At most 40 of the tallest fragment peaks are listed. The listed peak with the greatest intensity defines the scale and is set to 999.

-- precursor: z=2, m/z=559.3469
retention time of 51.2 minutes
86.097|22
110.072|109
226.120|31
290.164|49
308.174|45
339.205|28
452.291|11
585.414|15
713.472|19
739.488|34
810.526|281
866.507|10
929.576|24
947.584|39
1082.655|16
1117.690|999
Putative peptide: GLHPQIIIRA (90%)
Calculated monoisotopic mass: 1116.6768 Da; Bonds covered: 4 of 9; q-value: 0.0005; Precursor neutral mass: 1116.679 Da
Matched peaks: 86.097 -> immonium L/I, 110.072 -> immonium H, 290.164 -> b3-H2O, 308.174 -> b3, 339.205 -> internal-PQI, 452.291 -> internal-PQII, 585.414 -> y5, 713.472 -> y6, 810.526 -> y7, 947.584 -> y8, 1117.690 -> parent

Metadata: The sample under study is from Homo sapiens. Sample conditions: run type: fraction series; strain: SK-N-MC expressing HLA-A*02:01; material: cells; health: Ewing sarcoma; treatment: untreated; extract: HLA class I peptides (bb7.2 immunoprecipitation); fraction: 1. These peptides were analyzed without prior protease digestion. Recorded on Orbitrap Fusion.